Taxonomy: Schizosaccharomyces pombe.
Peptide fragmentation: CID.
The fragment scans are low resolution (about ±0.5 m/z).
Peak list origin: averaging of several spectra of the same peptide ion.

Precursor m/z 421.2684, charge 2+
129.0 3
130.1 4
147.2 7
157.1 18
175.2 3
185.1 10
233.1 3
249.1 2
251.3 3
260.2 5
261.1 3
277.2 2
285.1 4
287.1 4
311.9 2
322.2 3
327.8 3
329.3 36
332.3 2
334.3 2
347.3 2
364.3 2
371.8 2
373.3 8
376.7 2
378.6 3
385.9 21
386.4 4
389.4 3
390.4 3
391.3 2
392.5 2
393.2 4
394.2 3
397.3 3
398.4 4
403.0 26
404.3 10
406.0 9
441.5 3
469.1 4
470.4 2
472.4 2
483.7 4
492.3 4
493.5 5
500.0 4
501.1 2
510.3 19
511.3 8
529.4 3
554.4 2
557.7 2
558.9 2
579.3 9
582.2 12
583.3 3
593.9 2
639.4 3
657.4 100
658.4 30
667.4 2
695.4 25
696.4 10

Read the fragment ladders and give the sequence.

With a charge of 2+, the precursor at m/z 421.2684 amounts to 840.522 Da as a neutral molecule.

y ions in order from the C-terminus, measured from water plus a proton (19.018):
y1 147.2: +128.2 = K/Q
y2 260.2: +113.0 = L/I
y3 373.3: +113.1 = L/I
y4 510.3: +137.0 = H
y5 657.4: +147.1 = F
From the final y ion to the full peptide (MH+): 184.1 = a gap that fits A + L/I, or P + S (order open)

b series, read from the N-terminus, beginning at a proton (1.007):
b2 185.1: +184.1 = a gap that fits A + L/I, or P + S (order open)
b 582.2: +397.1 = an unassigned stretch
b 695.4: +113.2 = L/I
Going from the last b ion to the whole peptide (MH+ minus water): 128.1 = K/Q

Together the steps give (184.1 Da)FHLL(K/Q), with each open stretch written as its mass. Read L as L or I.

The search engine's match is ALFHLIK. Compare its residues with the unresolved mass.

184.1: AL, 184.121 by calculation
Calculated mass 840.522 Da; observed 840.522 Da.

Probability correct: 99%
Peak identities:
130.1	y1-NH3
147.2	y1
157.1	a2
185.1	b2
260.2	y2
329.3	y5++
373.3	y3
385.9	y6++
510.3	y4
511.3	y4 iso1
582.2	b5
583.3	b5 iso1
639.4	y5-H2O
657.4	y5
658.4	y5 iso1
667.4	a6
695.4	b6
696.4	b6 iso1